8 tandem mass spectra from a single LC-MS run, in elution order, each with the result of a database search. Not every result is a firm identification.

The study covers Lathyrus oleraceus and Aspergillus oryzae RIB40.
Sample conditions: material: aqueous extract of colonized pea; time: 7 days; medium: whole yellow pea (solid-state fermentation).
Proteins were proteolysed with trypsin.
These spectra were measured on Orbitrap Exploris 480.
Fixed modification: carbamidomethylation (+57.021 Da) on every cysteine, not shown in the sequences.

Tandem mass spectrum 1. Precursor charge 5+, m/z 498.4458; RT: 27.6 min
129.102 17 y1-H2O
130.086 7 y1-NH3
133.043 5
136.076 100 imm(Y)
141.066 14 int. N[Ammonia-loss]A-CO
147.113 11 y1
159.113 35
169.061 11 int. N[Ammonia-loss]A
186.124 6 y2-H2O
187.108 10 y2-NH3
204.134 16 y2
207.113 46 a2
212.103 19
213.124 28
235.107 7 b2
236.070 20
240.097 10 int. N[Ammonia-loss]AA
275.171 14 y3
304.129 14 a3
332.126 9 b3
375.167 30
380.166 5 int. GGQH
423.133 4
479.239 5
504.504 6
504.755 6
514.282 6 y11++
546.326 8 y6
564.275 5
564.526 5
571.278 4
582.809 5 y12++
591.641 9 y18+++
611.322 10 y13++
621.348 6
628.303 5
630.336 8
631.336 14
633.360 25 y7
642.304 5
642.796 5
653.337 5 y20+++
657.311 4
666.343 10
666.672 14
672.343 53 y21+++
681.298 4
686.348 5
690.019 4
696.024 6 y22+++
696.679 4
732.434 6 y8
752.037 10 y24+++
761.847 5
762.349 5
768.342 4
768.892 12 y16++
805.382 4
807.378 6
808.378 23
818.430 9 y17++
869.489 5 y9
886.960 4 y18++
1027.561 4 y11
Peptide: AYN[Ammonia-loss]AAGGQHVDSIGHGTHVSGTIAGK (more likely than not); else AYNAAGGQ[Ammonia-loss]HVDSIGHGTHVSGTIAGK (less likely)

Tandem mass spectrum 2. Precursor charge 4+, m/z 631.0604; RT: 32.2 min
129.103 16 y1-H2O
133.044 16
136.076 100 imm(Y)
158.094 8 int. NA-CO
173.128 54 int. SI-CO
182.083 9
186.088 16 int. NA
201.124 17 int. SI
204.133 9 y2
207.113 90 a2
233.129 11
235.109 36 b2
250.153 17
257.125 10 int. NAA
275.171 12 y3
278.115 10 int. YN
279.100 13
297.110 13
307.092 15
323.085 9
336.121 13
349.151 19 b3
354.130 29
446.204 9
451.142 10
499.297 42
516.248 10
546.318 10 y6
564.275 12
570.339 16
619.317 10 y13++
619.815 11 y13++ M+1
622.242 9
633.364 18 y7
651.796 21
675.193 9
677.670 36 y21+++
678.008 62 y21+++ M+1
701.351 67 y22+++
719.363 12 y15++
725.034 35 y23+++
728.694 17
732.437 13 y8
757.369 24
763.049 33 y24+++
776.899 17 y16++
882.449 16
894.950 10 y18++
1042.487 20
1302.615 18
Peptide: AYNAAGGQHVDSIGH[Oxidation]GTHVSGTIAGK (less likely); else AYNAAGGQHVDSIGHGTH[Oxidation]VSGTIAGK (less likely)

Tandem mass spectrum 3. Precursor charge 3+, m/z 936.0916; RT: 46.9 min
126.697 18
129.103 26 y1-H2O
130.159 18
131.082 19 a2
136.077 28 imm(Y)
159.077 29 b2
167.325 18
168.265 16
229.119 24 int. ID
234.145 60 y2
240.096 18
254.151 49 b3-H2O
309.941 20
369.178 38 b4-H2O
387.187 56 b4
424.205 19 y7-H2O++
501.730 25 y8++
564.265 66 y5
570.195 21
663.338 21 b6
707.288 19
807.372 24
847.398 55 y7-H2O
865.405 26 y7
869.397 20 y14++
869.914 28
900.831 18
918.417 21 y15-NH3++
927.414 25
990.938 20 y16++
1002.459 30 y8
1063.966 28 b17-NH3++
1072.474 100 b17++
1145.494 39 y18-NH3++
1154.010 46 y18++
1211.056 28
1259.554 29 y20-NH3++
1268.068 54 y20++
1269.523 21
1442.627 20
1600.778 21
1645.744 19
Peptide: GTIDLYYQDHQENINHW[Oxidation]VSQDSK (more likely than not)

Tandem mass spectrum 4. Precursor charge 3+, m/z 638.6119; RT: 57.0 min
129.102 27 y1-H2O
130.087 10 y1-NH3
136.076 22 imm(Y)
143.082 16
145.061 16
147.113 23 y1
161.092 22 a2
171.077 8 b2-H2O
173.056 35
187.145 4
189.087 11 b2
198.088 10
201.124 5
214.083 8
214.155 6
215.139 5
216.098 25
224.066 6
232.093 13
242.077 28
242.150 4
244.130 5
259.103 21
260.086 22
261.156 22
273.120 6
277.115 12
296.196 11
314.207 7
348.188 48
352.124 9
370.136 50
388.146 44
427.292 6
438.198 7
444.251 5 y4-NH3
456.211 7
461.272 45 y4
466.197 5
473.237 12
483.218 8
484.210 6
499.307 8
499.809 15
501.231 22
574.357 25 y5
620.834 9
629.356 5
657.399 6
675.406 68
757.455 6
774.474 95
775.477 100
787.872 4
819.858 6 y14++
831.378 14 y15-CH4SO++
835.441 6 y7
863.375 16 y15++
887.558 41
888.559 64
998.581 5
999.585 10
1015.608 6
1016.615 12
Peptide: STSGSMDDLYNM[Oxidation]INTVK plus a sodium ion in place of a proton (+21.982 Da), site not determined (less likely)

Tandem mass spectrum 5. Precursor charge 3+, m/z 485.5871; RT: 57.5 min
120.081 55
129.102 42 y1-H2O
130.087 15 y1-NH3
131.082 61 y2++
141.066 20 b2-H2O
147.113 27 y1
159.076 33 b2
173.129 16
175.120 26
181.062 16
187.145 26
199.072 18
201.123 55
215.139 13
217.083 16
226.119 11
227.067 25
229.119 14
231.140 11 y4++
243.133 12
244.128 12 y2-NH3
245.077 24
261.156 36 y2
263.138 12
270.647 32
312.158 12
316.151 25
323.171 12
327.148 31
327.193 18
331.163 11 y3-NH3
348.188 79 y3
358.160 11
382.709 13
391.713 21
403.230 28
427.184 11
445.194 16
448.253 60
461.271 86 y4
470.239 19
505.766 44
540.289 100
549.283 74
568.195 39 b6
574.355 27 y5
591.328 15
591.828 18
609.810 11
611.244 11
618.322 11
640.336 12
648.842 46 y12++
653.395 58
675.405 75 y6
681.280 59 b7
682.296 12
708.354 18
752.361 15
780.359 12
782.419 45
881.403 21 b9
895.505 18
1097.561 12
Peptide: GTDGSQIVTILSNK + a sodium ion in place of a proton (+21.982 Da) (site open) (highly likely)

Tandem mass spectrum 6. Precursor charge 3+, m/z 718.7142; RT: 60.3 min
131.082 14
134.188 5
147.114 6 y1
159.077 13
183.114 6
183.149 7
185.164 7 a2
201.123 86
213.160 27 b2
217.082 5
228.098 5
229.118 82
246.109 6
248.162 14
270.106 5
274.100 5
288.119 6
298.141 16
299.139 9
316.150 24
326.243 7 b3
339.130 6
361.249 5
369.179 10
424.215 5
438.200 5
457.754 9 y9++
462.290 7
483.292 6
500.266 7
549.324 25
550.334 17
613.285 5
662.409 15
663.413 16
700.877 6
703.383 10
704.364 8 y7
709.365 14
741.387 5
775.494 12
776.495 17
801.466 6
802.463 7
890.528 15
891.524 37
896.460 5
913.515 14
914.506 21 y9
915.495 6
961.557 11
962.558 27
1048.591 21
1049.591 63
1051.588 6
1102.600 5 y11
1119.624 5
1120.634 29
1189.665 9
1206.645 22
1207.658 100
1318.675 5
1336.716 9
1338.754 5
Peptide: VLIPASEVENSTPLATVNN[Deamidated]GK (about even); else VLIPASEVENSTPLATVN[Deamidated]NGK (less likely)

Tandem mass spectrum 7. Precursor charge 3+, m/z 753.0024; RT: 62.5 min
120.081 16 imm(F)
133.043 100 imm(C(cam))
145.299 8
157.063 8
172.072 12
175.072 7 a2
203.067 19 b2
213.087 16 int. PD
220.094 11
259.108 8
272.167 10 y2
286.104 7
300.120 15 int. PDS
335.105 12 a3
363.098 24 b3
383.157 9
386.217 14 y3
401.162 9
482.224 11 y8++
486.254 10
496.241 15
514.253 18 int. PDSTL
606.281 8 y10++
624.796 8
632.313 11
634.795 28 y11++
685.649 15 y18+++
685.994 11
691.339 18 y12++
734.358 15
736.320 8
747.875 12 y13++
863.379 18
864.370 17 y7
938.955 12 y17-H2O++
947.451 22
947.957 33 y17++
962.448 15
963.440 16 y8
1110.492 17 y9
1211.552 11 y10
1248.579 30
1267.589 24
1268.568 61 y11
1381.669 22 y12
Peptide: SDCPDSTLLGTFVEN[Ammonia-loss]HDNPR (more likely than not)

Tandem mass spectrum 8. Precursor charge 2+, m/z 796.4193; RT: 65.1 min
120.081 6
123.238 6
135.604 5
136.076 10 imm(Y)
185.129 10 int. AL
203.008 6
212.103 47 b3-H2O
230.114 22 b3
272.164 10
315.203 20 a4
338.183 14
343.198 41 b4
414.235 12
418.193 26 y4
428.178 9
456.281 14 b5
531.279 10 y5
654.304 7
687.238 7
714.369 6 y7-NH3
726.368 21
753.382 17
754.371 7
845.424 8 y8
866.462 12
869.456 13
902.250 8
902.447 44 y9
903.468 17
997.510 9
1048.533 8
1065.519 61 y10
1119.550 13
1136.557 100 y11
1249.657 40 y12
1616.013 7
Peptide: ASALIAYGNSLISSD[Dehydrated]K (less likely); else ASALIAYGNSLIS[Dehydrated]SDK (less likely); else ASALIAYGNSLISS[Dehydrated]DK (less likely)